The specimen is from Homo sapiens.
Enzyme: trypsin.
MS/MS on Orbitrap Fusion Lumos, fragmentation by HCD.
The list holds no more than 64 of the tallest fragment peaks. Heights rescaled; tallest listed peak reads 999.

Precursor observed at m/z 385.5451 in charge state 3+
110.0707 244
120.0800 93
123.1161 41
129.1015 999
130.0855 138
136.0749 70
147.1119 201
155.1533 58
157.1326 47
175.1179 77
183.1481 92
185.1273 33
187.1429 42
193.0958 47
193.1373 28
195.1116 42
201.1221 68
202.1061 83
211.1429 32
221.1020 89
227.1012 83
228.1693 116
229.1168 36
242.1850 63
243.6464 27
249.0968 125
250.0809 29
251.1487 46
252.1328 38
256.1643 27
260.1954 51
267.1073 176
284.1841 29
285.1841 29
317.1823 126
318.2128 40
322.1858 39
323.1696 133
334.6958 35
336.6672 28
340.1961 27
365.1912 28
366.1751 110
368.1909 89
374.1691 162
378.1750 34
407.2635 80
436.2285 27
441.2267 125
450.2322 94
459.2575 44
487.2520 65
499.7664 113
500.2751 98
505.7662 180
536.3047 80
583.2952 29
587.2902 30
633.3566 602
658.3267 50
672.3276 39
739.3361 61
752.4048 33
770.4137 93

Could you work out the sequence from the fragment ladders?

The precursor m/z of 385.5451 at charge 3+ translates to a neutral mass of 1153.613 Da.

Beginning at water plus a proton (19.018), read the y ions from the C-terminus:
y1 147.1119: +128.0941 = K
y2 260.1954: +113.0835 = L/I
y3 407.2635: +147.0681 = F
y4 536.3047: +129.0412 = E
y5 633.3566: +97.0519 = P
y6 770.4137: +137.0571 = H
From the last y ion to the whole peptide (MH+): 384.21 = a stretch of undetermined residues

Combined: <gap 384.21>HPEFLK. These steps give only the mass of each gap. Each L may be isoleucine.

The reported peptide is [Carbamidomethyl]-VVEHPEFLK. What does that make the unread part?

Gap 384.21 -> [Carbamidomethyl]-VVE (384.201)
Peptide mass: 1153.613 Da (calculated).

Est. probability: 0.90
Labelled peaks: imm(H) (110.0707) | imm(F) (120.0800) | a1 (129.1015) | y1-17 (130.0855) | y1 (147.1119) | int. VE-28 (201.1221) | int. PE (227.1012) | a2 (228.1693) | int. VE (229.1168) | y2-18 (242.1850) | int. EH-18 (249.0968) | b2 (256.1643) | y2 (260.1954) | int. EH (267.1073) | y5^2 (317.1823) | int. VEH (366.1751) | int. PEF (374.1691) | y3 (407.2635) | y7-18^2 (441.2267) | y7^2 (450.2322) | int. PEFL (487.2520) | y8^2 (499.7664) | y4 (536.3047) | y5 (633.3566) | y6-18 (752.4048) | y6 (770.4137)